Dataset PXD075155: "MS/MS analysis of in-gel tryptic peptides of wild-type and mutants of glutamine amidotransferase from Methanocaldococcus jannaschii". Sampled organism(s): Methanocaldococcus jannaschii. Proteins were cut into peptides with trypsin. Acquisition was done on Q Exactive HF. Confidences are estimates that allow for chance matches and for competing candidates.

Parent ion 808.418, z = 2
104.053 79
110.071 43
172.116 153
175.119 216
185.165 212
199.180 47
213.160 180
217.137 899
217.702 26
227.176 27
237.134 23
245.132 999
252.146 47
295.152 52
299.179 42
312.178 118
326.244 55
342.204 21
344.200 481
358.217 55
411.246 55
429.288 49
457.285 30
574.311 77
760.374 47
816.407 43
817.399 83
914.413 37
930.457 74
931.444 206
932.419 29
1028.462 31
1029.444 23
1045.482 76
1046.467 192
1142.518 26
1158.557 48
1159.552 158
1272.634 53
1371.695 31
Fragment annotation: y1 at 175.119 | y2 at 312.178 | y3 at 411.246 | y4 at 574.311 | y6 at 760.374 | y7 at 817.399 | y8 at 931.444 | y9 at 1046.467 | y10 at 1159.552 | y11 at 1272.634 | y12 at 1371.695 | b2 at 245.132 | b3 at 344.200 | b4 at 457.285 | y2-NH3 at 295.152 | y8-NH3 at 914.413 | y9-H2O at 1028.462 | y9-NH3 at 1029.444 | y10-NH3 at 1142.518 | a2 at 217.137 | a4 at 429.288 | internal IV-CO at 185.165 | internal IL-CO at 199.180 | internal IV at 213.160 | internal IL at 227.176 | internal VH at 237.134 | internal IVI at 326.244 | internal ILD at 342.204 | M immonium at 104.053 | H immonium at 110.071
Best candidate: MIVILDNGGQ[Deamidated]YVHR - 0.90; alternatively MIVILDN[Deamidated]GGQYVHR - 0.05
These differ only in where the modification sits.
Mods: deamidation on Q10
Monoisotopic mass: 1614.8188 Da
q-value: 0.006
Organism: Methanocaldococcus jannaschii
Observed mass: 1614.821 Da